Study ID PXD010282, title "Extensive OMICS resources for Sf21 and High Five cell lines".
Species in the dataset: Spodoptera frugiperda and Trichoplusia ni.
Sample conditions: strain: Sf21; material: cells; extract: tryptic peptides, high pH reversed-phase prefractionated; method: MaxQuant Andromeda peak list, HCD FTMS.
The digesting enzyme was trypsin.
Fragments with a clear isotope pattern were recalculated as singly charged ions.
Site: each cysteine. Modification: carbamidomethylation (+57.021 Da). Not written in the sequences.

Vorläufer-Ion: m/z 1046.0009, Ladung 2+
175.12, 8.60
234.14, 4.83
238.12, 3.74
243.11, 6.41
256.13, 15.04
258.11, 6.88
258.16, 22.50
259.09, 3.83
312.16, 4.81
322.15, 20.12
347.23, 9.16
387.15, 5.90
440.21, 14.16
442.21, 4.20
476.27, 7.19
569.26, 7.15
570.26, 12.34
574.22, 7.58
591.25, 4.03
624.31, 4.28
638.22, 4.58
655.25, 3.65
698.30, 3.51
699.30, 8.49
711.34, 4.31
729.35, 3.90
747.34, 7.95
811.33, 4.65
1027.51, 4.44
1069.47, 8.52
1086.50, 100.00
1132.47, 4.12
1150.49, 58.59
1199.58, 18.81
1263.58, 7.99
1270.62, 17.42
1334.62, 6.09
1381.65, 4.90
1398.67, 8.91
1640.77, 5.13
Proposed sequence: VSSLGGQQALPNQGVW(diox)DM(ox)R - low, 40%
Peak labels:
1086.50: y9-CH4SO
1150.49: y9
258.16: y2-CH4SO
322.15: y2
1199.58: y10-CH4SO
1270.62: y11-CH4SO
256.13: b3-H2O
1398.67: y12-CH4SO
175.12: y1
1263.58: y10
747.34: y6-CH4SO
243.11: int(GGQ)
1334.62: y11
1640.77: y15-CH4SO
638.22: y4-NH3
591.25: y4-CH4SO
655.25: y4